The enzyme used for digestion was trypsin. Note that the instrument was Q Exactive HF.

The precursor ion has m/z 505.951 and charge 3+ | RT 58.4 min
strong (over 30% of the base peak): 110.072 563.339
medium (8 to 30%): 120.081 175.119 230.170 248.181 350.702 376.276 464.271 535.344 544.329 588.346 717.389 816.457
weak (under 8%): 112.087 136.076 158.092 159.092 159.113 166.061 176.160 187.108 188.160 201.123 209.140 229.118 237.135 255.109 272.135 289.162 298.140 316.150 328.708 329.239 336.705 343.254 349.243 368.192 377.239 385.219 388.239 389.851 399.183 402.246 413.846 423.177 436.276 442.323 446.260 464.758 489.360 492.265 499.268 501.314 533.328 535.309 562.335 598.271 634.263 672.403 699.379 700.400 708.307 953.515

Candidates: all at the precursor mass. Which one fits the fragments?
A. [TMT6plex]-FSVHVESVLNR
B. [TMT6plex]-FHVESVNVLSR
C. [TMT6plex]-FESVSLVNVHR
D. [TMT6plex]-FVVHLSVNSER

A, sequence [TMT6plex]-FSVHVESVLNR. Matched b and y ions per candidate: 14 for A, 4 for B, 2 for C and 3 for D.

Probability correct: 99%
Fragment assignments: imm H (110.072), imm R-NH3 (112.087), imm F (120.081), y1-NH3 (158.092), int SV-CO (159.113), y1 (175.119), int SV (187.108), int VE-CO (201.123), int VH-CO (209.140), int VE (229.118), whole tag (230.170), int VH (237.135), y2-NH3 (272.135), y2 (289.162), int VES-H2O (298.140), int VES (316.150), a1 (349.243), b4++ (350.702), b1 (377.239), y3-NH3 (385.219), y3 (402.246), a2 (436.276), b2-H2O (446.260), b2 (464.271), b6++ (464.758), b7-H2O++ (499.268), y4 (501.314), a3 (535.344), b3 (563.339), y5 (588.346), a4 (672.403), y6-H2O (699.379), b4 (700.400), y6 (717.389), y7 (816.457), y8 (953.515)